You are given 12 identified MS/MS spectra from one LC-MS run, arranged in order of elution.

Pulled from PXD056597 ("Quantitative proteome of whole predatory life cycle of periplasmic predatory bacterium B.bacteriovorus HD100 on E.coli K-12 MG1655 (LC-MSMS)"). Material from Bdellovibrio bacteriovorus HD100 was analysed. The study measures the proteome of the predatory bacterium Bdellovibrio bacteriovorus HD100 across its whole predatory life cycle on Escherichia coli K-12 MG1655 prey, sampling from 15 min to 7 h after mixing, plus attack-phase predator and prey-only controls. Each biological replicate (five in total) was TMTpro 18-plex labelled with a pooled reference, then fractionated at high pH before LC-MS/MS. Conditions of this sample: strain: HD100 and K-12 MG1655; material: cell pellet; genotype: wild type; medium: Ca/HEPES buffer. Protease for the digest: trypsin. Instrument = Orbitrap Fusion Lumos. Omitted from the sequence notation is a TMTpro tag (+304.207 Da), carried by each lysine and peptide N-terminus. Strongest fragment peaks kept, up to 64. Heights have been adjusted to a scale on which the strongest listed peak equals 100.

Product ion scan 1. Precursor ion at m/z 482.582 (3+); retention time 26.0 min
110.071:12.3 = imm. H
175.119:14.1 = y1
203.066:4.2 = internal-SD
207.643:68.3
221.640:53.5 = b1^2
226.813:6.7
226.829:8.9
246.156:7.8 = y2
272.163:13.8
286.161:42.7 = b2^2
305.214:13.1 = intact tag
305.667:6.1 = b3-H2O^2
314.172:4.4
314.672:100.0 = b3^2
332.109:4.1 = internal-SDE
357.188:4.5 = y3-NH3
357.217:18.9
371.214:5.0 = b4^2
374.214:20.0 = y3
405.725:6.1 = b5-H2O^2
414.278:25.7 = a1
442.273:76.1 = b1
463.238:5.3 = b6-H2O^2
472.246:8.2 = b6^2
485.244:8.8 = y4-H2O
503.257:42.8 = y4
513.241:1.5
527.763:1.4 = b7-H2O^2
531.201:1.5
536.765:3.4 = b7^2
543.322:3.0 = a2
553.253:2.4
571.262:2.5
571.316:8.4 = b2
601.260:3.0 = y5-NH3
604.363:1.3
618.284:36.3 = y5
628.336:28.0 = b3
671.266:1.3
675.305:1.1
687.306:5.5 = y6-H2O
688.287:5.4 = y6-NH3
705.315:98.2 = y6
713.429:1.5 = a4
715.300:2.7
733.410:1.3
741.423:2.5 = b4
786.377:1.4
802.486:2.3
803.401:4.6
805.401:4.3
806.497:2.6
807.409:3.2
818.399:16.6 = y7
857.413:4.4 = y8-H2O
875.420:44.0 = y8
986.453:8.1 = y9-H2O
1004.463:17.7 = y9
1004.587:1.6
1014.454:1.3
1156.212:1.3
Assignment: HEGLSDEQAR, secure
Chemical formula: C53[13C]7H97N17[15N]2O22
Protein: NAD-dependent malic enzyme (maeA, Q6MJE4)
Protein positions: 320-329
Stretches of unproven order: none

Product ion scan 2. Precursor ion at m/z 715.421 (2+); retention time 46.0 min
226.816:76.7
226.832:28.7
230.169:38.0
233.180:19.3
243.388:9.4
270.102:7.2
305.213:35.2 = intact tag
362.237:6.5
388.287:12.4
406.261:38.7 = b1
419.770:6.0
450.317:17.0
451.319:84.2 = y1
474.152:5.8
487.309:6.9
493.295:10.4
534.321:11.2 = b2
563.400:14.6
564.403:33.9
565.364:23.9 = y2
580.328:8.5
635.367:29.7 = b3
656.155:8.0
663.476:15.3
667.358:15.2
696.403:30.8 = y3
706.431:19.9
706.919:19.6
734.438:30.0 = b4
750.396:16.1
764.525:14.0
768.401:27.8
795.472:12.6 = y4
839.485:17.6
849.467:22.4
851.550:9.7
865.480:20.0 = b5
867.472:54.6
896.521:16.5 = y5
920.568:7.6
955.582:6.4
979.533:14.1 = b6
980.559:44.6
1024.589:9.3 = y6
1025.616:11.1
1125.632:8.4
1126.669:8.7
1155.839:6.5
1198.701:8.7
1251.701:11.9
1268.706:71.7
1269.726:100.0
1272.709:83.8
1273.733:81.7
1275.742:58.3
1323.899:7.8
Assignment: TQTVMNK, secure
Chemical formula: C49[13C]14H110N12[15N]4O18S
Protein: HTH cro/C1-type domain-containing protein (Bd1219, Q6MNM7)
Protein positions: 134-140
Stretches of unproven order: none
Likely co-fragmented peptide: TSSSTVIK [z=2] - b2 493.295, y2 564.403, b3 580.328, y3 663.476, b4 667.358, y4 764.525, y5 851.550, b6 867.472, b7 980.559, y7 1025.616

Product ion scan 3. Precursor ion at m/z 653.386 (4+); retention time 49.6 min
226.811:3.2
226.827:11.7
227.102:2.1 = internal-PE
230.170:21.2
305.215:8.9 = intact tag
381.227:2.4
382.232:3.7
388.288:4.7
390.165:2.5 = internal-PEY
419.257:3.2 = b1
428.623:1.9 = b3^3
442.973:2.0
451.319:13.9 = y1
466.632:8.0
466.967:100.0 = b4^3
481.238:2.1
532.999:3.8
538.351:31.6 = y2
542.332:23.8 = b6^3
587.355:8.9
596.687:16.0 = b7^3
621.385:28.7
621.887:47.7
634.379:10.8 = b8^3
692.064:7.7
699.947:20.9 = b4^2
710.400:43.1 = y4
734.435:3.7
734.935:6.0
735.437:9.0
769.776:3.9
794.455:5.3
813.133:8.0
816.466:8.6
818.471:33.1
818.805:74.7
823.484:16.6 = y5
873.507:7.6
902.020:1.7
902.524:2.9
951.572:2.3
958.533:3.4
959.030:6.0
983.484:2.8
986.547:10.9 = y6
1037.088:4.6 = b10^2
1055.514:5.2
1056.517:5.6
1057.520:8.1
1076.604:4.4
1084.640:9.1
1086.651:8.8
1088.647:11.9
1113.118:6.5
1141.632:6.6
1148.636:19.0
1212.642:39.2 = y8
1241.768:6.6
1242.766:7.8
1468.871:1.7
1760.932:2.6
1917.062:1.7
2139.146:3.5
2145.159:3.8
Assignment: NKKDPEYLGDSK, secure
Chemical formula: C92[13C]28H196N20[15N]8O34
Protein: Lipoprotein (Bd0415, Q6MQP5)
Protein positions: 268-279
Stretches of unproven order: P5-E6, G9-D10

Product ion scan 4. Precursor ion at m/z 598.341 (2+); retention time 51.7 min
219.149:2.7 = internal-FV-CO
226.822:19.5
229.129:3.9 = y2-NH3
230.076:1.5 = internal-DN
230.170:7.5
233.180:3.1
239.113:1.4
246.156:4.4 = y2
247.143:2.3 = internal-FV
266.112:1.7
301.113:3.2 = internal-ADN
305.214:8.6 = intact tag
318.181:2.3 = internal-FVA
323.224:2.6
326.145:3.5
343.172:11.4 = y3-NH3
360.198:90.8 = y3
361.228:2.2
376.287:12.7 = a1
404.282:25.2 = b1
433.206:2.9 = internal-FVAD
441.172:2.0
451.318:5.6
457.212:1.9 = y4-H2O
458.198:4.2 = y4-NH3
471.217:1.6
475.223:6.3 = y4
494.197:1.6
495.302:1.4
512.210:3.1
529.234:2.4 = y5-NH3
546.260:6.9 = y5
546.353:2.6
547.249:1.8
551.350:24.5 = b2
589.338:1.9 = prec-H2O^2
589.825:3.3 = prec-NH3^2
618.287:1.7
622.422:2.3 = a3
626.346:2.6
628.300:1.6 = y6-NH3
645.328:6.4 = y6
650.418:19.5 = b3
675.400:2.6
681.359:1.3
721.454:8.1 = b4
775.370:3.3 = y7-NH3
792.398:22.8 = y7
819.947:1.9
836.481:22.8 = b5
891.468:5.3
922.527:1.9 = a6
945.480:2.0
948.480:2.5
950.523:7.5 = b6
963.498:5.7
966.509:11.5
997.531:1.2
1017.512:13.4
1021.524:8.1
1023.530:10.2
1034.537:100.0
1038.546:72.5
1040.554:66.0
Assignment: VFVADNAR, secure
Chemical formula: C47[13C]7H87N13[15N]2O15
Protein: Bacterial transferase family protein (Bd2082, Q6MLD0)
Protein positions: 19-26
Stretches of unproven order: A7-R8

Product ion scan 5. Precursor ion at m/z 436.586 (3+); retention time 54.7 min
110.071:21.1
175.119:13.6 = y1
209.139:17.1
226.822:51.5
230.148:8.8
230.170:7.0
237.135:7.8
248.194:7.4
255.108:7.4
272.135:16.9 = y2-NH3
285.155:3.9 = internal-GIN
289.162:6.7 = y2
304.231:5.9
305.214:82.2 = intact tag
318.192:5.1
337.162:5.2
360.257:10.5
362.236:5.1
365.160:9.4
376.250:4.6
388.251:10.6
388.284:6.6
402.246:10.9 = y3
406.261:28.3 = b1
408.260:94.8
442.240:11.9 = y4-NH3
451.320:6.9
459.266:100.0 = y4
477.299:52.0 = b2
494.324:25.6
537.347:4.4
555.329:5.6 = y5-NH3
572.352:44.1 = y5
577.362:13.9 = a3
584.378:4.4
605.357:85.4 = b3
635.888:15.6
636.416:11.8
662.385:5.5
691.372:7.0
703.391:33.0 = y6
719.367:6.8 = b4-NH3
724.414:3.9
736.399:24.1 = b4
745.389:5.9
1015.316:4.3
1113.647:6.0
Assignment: TAQMLGINR, secure
Chemical formula: C49[13C]7H99N15[15N]2O16S
Protein: Site-specific DNA inversion stimulation factor (fis, Q6MRN6)
Protein positions: 73-81
Stretches of unproven order: none

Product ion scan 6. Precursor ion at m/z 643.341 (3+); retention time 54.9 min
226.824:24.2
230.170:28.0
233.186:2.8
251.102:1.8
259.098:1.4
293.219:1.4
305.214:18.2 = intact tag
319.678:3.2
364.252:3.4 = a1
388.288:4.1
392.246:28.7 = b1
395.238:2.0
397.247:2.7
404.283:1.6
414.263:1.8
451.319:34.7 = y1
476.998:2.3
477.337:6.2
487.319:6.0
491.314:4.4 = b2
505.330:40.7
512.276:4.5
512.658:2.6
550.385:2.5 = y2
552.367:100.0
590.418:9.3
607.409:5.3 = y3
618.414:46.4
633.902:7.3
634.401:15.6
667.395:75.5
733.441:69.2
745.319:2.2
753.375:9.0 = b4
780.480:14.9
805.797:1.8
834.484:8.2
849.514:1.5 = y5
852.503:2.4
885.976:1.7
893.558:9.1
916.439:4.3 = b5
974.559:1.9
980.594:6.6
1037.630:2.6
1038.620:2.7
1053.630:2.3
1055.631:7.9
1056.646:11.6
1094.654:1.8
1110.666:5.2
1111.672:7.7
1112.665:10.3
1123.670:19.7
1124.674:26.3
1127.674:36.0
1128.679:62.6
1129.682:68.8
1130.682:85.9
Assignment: SVM[Oxidation]DYYNQGVK, probable
Chemical formula: C73[13C]14H136N16[15N]4O26S
Protein: PA14 domain-containing protein (Bd3184, Q6MIH4)
Protein positions: 96-106
Stretches of unproven order: M3-D4, N7-Q8

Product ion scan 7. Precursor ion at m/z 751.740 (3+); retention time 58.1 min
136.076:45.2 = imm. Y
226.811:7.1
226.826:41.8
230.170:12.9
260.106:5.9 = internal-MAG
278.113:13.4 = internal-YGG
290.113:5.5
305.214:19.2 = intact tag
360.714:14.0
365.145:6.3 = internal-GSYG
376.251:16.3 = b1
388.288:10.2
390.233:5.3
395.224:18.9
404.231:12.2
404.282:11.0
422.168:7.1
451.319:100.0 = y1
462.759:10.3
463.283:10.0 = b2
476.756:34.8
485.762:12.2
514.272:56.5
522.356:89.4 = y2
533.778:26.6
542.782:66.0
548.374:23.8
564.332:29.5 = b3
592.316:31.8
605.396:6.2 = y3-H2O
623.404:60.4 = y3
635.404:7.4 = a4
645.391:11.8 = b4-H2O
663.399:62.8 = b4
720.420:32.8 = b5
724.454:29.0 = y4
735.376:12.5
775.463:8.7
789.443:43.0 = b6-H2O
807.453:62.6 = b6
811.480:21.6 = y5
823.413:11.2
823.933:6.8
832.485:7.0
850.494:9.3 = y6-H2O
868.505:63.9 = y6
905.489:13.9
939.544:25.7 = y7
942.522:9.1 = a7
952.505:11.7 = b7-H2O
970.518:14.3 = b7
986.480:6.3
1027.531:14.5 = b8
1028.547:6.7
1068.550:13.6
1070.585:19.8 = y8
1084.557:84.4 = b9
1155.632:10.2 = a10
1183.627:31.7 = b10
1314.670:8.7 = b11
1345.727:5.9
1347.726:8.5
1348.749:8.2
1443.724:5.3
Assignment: ASTVGSYGGVMAGSTTAK, secure
Chemical formula: C84[13C]14H163N21[15N]4O32S
Protein: D-alanyl-D-alanine carboxypeptidase (Bd3459, Q6MHT0)
Protein positions: 340-357
Stretches of unproven order: none

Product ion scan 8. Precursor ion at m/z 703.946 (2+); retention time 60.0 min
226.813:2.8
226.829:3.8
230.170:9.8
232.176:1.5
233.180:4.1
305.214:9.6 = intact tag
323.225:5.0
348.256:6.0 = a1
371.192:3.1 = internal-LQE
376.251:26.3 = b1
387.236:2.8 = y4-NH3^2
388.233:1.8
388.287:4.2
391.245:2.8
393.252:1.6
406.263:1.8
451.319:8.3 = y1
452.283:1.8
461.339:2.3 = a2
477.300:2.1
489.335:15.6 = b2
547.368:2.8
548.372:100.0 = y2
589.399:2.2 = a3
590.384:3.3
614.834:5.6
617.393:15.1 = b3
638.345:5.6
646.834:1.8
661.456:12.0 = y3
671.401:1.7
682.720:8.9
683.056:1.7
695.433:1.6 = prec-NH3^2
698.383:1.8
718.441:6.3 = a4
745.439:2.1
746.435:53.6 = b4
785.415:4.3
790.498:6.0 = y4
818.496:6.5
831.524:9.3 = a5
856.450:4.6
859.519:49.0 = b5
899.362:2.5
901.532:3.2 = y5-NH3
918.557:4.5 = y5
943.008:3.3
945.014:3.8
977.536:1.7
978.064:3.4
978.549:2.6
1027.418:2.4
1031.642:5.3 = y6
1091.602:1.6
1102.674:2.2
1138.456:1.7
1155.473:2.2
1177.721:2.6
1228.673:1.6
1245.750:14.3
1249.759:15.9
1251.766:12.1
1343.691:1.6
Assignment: ALQEIPK, secure
Chemical formula: C52[13C]14H113N11[15N]4O17
Protein: succinate dehydrogenase (sdhA, Q6MRQ0)
Protein positions: 527-533
Stretches of unproven order: none

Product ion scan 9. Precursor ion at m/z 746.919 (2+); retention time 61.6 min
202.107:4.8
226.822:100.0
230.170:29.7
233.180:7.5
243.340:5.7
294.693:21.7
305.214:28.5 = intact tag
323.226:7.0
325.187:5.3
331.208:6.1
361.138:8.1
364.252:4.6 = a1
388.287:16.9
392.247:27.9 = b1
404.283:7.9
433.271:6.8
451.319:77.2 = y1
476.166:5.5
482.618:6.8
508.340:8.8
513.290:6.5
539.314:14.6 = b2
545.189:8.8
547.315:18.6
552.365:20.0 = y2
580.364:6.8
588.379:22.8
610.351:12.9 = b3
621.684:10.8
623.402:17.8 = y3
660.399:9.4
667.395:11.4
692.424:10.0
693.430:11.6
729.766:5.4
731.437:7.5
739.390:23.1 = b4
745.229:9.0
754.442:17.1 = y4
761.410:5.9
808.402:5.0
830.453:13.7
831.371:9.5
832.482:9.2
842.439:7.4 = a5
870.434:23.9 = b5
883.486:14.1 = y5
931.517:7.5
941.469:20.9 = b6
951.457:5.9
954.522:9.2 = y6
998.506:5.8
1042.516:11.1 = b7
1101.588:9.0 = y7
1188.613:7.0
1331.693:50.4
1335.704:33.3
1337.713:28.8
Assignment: SFAEMATK, secure
Chemical formula: C54[13C]14H111N11[15N]4O19S
Protein: Aminopeptidase (B9G79_06505, A0A1Z3N6X9)
Protein positions: 211-218
Stretches of unproven order: none

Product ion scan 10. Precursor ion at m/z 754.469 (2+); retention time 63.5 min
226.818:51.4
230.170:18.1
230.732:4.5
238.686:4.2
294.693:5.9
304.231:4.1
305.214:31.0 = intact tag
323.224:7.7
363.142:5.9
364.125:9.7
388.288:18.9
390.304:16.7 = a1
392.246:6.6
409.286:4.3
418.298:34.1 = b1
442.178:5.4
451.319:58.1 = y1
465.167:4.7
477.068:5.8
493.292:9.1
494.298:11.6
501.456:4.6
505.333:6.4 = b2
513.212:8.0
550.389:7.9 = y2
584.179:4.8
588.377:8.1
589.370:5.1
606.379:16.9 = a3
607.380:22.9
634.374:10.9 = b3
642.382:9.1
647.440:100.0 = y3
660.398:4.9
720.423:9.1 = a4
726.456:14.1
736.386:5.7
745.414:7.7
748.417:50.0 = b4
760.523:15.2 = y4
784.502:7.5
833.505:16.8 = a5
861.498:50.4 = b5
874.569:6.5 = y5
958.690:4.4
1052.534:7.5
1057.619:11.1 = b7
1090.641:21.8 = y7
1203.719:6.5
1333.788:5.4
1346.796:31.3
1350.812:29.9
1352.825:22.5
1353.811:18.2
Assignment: ISENLPVK, secure
Chemical formula: C56[13C]14H120N12[15N]4O19
Protein: Aerobactin siderophore biosynthesis protein iucA (iucA, Q6MMQ0)
Protein positions: 437-444
Stretches of unproven order: none

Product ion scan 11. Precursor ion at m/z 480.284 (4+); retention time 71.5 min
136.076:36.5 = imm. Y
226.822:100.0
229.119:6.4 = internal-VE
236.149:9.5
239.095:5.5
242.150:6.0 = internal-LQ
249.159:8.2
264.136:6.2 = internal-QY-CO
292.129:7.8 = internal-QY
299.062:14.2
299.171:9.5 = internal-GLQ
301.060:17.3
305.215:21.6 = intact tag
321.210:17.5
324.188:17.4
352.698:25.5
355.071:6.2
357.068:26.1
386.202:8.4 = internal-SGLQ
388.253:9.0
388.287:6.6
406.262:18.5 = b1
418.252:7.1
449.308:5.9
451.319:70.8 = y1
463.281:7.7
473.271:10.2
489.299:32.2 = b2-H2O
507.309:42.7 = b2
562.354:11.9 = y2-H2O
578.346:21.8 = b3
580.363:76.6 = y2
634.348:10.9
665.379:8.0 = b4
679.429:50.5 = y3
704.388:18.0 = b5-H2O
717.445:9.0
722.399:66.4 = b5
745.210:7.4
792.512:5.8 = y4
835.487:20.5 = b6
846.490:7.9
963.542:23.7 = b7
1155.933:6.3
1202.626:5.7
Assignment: TTASGLQYIVEK, secure
Chemical formula: C74[13C]14H146N16[15N]4O26
Protein: Peptidyl-prolyl cis-trans isomerase (fkpA, Q6MK44)
Protein positions: 117-128
Stretches of unproven order: none

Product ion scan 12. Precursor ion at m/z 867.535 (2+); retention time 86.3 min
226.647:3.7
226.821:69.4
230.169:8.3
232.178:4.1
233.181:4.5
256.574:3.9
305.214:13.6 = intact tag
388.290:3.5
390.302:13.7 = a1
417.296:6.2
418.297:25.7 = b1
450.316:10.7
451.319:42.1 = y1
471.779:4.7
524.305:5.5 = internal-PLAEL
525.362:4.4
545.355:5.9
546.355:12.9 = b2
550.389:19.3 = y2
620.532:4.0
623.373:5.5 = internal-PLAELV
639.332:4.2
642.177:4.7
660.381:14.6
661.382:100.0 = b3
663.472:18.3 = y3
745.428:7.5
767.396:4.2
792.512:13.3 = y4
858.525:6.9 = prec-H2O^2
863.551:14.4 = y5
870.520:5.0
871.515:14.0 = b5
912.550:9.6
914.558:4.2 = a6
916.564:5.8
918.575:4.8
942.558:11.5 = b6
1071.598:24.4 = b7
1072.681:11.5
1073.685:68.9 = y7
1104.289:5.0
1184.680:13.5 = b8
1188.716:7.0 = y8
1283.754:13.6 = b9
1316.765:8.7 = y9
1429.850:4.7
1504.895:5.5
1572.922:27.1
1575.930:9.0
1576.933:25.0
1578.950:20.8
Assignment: LQDPLAELVK, secure
Chemical formula: C67[13C]14H138N14[15N]4O22
Protein: S1 motif domain-containing protein (Bd0954, Q6MPA5)
Protein positions: 450-459
Stretches of unproven order: P4-L5